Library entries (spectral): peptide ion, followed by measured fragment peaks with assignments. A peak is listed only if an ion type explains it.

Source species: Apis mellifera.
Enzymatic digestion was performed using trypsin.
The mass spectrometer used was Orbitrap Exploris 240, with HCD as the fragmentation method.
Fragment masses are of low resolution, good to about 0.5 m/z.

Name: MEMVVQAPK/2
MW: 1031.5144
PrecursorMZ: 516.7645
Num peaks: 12
129.17 30 y1-H2O
147.23 29 y1
233.18 92 a2
244.26 93 y2
261.18 100 b2
315.27 38 y3
426.32 13 y4-NH3
443.30 23 y4
542.37 31 y5
641.48 28 y6
772.52 34 y7
773.59 12 y7 M+1
Estimated confidence: 0.99

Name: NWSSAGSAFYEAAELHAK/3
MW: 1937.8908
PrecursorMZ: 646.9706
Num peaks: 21
147.21 40 y1
159.23 94 immonium W
201.19 51 y2-NH3
273.21 100 a2
283.20 26 b2-H2O
284.19 48 b2-NH3
301.24 59 b2
355.29 66 y3
371.24 17 b3-NH3
468.29 28 y4
516.39 17 y9²⁺
597.37 29 y5
668.47 35 y6
739.53 48 y7
740.48 22 y7 M+1
868.50 40 y8
869.45 24 y8 M+1
1031.62 41 y9
1032.66 26 y9 M+1
1178.66 22 y10
1179.68 16 y10 M+1
Estimated confidence: 0.99

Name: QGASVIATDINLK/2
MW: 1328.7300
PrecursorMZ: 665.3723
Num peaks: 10
147.21 100 y1
257.15 50 b3
260.32 37 y2
326.23 50 b4-H2O
327.17 53 b4-NH3
374.24 58 y3
425.27 40 b5-H2O
487.31 34 y4
774.43 80 y7
887.58 69 y8
Estimated confidence: 0.99

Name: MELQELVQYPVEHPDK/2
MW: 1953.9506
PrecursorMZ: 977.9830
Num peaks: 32
147.22 15 y1
233.13 36 a2
261.16 100 b2
262.16 22 y2
341.26 14 y3-H2O
359.24 54 y3
360.25 16 y3 M+1
374.24 33 b3
478.27 23 y4-H2O
484.22 9 b4-H2O
485.27 10 b4-NH3
496.28 32 y4
497.29 9 y4 M+1
502.28 17 b4
607.33 9 y5-H2O
613.31 11 b5-H2O
625.38 9 y5
631.34 23 b5
716.44 10 a6
744.45 11 b6
821.50 69 y7
822.46 26 y7 M+1
984.55 33 y8
985.53 17 y8 M+1
1112.63 13 y9
1113.57 9 y9 M+1
1211.78 26 y10
1212.67 17 y10 M+1
1324.79 17 y11
1325.84 16 y11 M+1
1453.88 12 y12
1454.86 11 y12 M+1
Estimated confidence: 0.99